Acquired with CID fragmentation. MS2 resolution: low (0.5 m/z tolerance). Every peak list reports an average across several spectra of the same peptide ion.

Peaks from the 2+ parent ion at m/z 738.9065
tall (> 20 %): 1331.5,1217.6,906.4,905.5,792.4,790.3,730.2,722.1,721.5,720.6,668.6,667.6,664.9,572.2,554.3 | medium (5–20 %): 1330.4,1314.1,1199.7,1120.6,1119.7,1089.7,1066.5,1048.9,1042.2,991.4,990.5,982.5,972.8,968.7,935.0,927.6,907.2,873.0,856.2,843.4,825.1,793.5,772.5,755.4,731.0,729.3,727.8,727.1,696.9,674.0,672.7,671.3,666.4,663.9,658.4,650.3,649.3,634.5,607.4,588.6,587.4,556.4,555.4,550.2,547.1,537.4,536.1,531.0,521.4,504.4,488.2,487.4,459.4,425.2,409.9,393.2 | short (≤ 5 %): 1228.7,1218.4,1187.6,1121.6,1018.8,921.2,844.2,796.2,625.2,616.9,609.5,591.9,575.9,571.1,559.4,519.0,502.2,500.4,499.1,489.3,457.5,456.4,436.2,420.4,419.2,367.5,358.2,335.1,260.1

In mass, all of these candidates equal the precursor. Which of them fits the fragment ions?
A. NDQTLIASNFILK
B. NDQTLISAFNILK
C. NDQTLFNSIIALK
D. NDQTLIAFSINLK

B - NDQTLISAFNILK. Match counts for b and y ions: 13 for A, 15 for B, 9 for C and 13 for D.

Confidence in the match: very high, 99%
What each peak is:
* 260.1 = y2
* 358.2 = b3
* 459.4 = b4
* 487.4 = y4
* 488.2 = y4 13C
* 554.3 = b5-H2O
* 572.2 = b5
* 634.5 = y5
* 730.2 = precursor-H2O 2+
* 755.4 = b7-NH3
* 772.5 = b7
* 792.4 = y7
* 793.5 = y7 13C
* 843.4 = b8
* 905.5 = y8
* 906.4 = y8 13C
* 990.5 = b9
* 991.4 = b9 13C
* 1119.7 = y10
* 1199.7 = b11-H2O
* 1217.6 = b11
* 1218.4 = b11 13C